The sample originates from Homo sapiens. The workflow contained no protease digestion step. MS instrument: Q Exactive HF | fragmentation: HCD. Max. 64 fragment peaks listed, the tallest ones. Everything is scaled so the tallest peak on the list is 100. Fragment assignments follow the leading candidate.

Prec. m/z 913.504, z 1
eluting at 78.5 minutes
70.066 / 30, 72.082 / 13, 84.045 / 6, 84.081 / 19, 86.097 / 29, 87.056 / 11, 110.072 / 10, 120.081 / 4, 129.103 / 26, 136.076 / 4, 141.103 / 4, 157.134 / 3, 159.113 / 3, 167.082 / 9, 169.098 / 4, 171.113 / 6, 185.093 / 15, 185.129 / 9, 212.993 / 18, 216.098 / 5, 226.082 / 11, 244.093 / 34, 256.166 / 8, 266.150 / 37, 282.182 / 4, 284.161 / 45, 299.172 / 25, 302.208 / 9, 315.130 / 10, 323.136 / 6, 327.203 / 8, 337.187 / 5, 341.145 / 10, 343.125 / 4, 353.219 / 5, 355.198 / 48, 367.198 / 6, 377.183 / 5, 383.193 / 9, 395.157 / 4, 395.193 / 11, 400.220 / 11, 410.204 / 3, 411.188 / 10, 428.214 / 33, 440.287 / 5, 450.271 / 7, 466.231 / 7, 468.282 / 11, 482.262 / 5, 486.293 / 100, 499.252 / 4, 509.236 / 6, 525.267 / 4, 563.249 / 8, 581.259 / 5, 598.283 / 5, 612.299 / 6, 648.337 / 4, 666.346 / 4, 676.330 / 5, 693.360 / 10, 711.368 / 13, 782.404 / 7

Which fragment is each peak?
302.208,y3
486.293,y5
185.129,b2
299.172,b3
428.214,b4
525.267,b5
612.299,b6
711.368,b7
782.404,b8
468.282,y5-H2O
410.204,b4-H2O
411.188,b4-NH3
693.360,b7-H2O
157.134,a2
400.220,a4
266.150,int PSV-H2O
284.161,int PSV
315.130,int ANE
323.136,int NEP-H2O
341.145,int NEP
355.198,int PSVA
70.066,immonium P
72.082,immonium V
84.045,immonium E-H2O
86.097,immonium L/I
87.056,immonium N

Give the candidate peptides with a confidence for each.
LANEPSVAL - 98%

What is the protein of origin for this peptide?
BLOC-1-related complex subunit 8 (BORCS8, Q96FH0), residues 24 to 32.

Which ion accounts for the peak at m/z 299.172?
m/z 299.172, ion b3, the first 3 residues (LAN), charge 1+.

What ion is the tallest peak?
mz=486.293; ion=y5; description=the last 5 residues (PSVAL), charge 1+